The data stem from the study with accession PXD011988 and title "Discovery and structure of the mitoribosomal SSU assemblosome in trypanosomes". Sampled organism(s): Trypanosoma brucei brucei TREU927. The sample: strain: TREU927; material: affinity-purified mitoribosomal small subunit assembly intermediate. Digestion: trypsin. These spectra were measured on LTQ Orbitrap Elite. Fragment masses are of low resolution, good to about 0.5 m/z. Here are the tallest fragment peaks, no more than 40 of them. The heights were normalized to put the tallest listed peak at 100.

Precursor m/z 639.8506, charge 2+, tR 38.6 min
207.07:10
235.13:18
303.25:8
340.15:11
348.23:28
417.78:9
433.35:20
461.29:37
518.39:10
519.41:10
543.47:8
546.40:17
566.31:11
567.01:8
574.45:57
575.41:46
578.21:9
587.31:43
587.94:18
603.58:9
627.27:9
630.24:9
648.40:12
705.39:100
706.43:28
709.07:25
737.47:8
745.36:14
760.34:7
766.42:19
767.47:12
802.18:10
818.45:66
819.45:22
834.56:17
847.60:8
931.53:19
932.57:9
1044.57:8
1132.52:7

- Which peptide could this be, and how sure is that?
  YALLIGESDAVK (99%)

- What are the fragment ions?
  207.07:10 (a2)
235.13:18 (b2)
303.25:8 (?)
340.15:11 (?)
348.23:28 (b3)
417.78:9 (?)
433.35:20 (a4)
461.29:37 (b4)
518.39:10 (?)
519.41:10 (y5)
543.47:8 (?)
546.40:17 (a5)
566.31:11 (?)
567.01:8 (?)
574.45:57 (b5)
575.41:46 (?)
578.21:9 (?)
587.31:43 (?)
587.94:18 (?)
603.58:9 (?)
627.27:9 (?)
630.24:9 (?)
648.40:12 (y6)
705.39:100 (y7)
706.43:28 (y7 13C)
709.07:25 (?)
737.47:8 (?)
745.36:14 (?)
760.34:7 (b7)
766.42:19 (?)
767.47:12 (?)
802.18:10 (?)
818.45:66 (y8)
819.45:22 (y8 13C)
834.56:17 (?)
847.60:8 (b8)
931.53:19 (y9)
932.57:9 (y9 13C)
1044.57:8 (y10)
1132.52:7 (b11)

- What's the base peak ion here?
  The identity of the m/z 705.39 peak is y7: the last 7 residues (GESDAVK), charge 1+.

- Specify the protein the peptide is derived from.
  3-hydroxyacyl-CoA dehydrogenase C-terminal domain-containing protein (Tb10.6k15.1930, Q38AB1), residues 590 to 601.